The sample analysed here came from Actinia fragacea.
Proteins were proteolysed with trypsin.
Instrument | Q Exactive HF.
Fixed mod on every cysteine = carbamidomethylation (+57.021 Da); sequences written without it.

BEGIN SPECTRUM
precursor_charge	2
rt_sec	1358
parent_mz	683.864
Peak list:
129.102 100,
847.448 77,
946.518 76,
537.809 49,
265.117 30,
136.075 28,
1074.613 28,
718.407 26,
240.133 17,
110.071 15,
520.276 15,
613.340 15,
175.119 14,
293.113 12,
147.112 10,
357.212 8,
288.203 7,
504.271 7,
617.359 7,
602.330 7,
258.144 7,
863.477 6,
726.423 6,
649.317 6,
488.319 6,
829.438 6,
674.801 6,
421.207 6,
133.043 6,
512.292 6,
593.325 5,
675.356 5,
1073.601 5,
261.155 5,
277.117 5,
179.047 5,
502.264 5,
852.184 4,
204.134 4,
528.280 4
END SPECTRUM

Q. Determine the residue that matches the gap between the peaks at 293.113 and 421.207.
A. Delta = 128.094; match: lysine (K) (residue mass 128.095).

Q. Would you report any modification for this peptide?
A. The answer is no.

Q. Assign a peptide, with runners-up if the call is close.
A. YEKVETETVIR
Probability correct: 99%

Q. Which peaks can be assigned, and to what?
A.
| m/z | ion |
|---|---|
| 175.119 | y1 +R |
| 288.203 | y2 +I |
| 488.319 | y4 +TV |
| 617.359 | y5 +E |
| 718.407 | y6 +T |
| 847.448 | y7 +E |
| 946.518 | y8 +V |
| 1074.613 | y9 +K |
| 537.809 | y9 2+ |
| 602.330 | y10 2+ +E |
| 293.113 | b2 +YE |
| 421.207 | b3 +K |
| 520.276 | b4 +V |
| 649.317 | b5 +E |
| 829.438 | y7-H2O |
| 593.325 | y10-H2O 2+ |
| 502.264 | b4-H2O |
| 265.117 | a2 |
| 675.356 | parent-NH3 2+ |
| 240.133 | int. EK-H2O |
| 258.144 | int. EK |
| 357.212 | int. EKV |
| 136.075 | imm(Y) |

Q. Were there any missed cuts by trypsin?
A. 1 (after K3).

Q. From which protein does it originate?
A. Major antigen-like (LOC116302485, A0A6P8ILG1, Actinia tenebrosa), residues 2381 to 2391.

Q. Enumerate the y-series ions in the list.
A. y1, y2, y4, y5, y6, y7, y8, y9 and y10.

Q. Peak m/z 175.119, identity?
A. That's y1 at m/z 175.119, in other words the last residue (R), charge 1+.